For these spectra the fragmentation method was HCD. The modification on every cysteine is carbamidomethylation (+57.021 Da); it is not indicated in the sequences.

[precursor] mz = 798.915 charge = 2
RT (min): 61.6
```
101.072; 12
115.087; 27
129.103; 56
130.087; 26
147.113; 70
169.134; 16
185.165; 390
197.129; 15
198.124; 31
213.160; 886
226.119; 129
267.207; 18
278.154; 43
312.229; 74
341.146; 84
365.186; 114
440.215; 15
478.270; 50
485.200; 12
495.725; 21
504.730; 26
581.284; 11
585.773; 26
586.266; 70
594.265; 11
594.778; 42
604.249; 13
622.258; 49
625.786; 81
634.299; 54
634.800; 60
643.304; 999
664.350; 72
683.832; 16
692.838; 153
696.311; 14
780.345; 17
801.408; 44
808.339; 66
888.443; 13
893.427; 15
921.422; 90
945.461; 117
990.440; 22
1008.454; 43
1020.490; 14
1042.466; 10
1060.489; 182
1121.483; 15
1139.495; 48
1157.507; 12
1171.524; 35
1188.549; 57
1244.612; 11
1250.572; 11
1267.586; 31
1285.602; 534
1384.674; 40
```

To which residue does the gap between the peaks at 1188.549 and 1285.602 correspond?
A difference of 97.053 is observed; it matches proline (P), residue mass 97.053.

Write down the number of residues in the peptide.
Number of residues: 14.

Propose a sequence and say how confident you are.
LVVPQDGSHWLSMK
How sure: confident
Other contenders: none

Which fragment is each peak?
643.30 y11²⁺ | 213.16 b2 | 1285.60 y11 | 185.17 a2 | 1060.49 y9 | 692.84 y12²⁺ | 226.12 int(PQ) | 945.46 y8 | 365.19 y3 | 341.15 int(PQD) | 312.23 b3 | 664.35 y5 | 147.11 y1 | 586.27 y10-NH3²⁺ | 634.80 y11-H2O²⁺ iso1 | 1188.55 y10 | 129.10 y1-H2O | 634.30 y11-H2O²⁺ | 478.27 y4 | 622.26 int(PQDGSH) | 801.41 y6 | 278.15 y2 | 594.78 y10²⁺ | 1384.67 y12 | 1171.52 y10-NH3 | 1267.59 y11-H2O | 198.12 int(PQ-CO) | 130.09 y1-NH3 | 585.77 y10-H2O²⁺ | 683.83 y12-H2O²⁺ | 169.13 int(VP-CO) | 197.13 int(VP) | 440.22 int(VPQD) | 888.44 y7 | 101.07 imm Q | 485.20 int(PQDGS)

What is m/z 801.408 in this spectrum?
mz=801.408; ion=y6; description=the last 6 residues (HWLSMK), charge 1+

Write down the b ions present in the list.
b2 and b3.